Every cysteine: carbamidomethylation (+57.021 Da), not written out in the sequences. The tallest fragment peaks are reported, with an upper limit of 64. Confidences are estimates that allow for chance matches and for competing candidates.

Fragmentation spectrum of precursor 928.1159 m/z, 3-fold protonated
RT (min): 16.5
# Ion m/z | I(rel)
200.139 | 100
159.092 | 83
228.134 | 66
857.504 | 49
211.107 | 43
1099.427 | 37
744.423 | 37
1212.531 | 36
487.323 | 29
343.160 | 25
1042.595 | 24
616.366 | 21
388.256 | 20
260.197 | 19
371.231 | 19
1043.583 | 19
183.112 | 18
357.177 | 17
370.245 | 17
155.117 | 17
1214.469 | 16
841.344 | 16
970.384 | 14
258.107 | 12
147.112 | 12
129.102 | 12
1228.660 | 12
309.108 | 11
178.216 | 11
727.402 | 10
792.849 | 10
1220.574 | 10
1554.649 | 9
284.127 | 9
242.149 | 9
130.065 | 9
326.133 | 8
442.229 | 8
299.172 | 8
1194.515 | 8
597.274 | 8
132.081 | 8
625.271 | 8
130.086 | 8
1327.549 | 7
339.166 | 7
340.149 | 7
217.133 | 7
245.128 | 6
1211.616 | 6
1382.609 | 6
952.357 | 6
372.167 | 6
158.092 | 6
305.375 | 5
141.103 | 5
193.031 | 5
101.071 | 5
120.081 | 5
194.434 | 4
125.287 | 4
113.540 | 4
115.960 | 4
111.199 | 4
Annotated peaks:
y1 +K: 147.112
y2 +L: 260.197
y3 +Q: 388.256
y4 +V: 487.323
y5 +E: 616.366
y6 +Q: 744.423
y7 +L: 857.504
y9 +NA: 1042.595
y10 +W: 1228.660
y20(2+): 1220.574
b2 +NL: 228.134
b3 +D: 343.160
b13: 1554.649
y1-18: 129.102
y1-17: 130.086
y3-18: 370.245
y3-17: 371.231
y6-17: 727.402
b2-17: 211.107
b3-17: 326.133
a2: 200.139
internal PF-28: 217.133
internal LQ: 242.149
internal PF: 245.128
internal QE: 258.107
internal NAL: 299.172
internal QEV-18: 339.166
internal QEV: 357.177
internal WNA: 372.167
internal ALQE: 442.229
internal PFNEH: 625.271
immonium Q: 101.071
immonium F: 120.081
immonium W: 159.092
Hits:
#1 NLDPFNEHTDEELWNALQEVQLK (0.99)
PTMs: none | Chemical formula: C123H184N32O42 | Theoretical neutral mass: 2781.3246 Da | Precursor mass error: +0.5 ppm | Backbone bonds with an ion: 11 of 22 | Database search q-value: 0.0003 | Precursor neutral mass: 2781.326 Da | Residues the ladder does not order: N1-L2, P4-L13, N15-A16

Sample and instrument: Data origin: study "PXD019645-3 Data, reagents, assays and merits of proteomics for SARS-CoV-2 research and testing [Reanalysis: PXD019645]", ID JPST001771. Recorded for this sample: material: cells. Protease for the digest: trypsin. The mass spectrometer used for acquisition was Orbitrap Fusion Lumos.